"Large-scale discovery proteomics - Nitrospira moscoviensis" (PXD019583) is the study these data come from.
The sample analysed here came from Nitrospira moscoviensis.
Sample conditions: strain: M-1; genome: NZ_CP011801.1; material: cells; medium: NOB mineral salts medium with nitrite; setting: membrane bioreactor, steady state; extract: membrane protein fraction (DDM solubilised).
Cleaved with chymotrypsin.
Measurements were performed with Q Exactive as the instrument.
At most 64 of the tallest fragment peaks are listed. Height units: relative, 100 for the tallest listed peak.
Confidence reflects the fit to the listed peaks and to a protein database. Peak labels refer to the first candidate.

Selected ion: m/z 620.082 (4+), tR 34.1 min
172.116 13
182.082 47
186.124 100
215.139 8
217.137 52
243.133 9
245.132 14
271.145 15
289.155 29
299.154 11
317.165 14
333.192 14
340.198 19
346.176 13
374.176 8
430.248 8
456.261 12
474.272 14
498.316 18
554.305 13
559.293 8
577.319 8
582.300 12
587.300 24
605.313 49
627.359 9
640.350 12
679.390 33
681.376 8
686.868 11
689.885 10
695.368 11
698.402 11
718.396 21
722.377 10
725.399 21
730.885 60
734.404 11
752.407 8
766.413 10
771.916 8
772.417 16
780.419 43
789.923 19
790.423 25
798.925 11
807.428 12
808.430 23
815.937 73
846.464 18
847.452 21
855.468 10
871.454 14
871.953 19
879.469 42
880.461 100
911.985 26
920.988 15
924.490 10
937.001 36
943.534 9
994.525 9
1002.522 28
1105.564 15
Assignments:
182.08: y1
186.12: int GK
215.14: int IE-CO
217.14: int MI-CO
243.13: int IE
245.13: int MI
271.15: b2-H2O
289.16: b2
317.17: int GKM
333.19: int FGK
340.20: y6(2+)
346.18: b3
374.18: int MIE
430.25: int GKMI
456.26: b4-H2O
474.27: b4
577.32: a5
605.31: b5
679.39: y6
695.37: y12(2+)
718.40: b6
722.38: y13-NH3(2+)
730.89: y13(2+)
780.42: y14(2+)
790.42: y7-H2O
807.43: y15-NH3(2+)
808.43: y7
815.94: y15(2+)
871.45: y16-H2O(2+)
871.95: y16-NH3(2+)
879.47: y8
880.46: y16(2+)
937.00: y17(2+)
1002.52: y18(2+)
1105.56: y10
Best hit: [Formyl]-IFGKMIEAVARQPEAEGRVGKY
Confidence: 85%
Runners-up: none
Modified residues: formylation on the N-terminus | Calculated mass: 2476.2897 Da | Share of listed intensity explained: 72% | Source protein: ATP synthase subunit c (atpE, A0A0K2GHY7) | Residues: 18-39 | Species: Nitrospira moscoviensis | Order not fixed by the main ion series: I1-F2, R11-Q12, P13-E14, G17-K21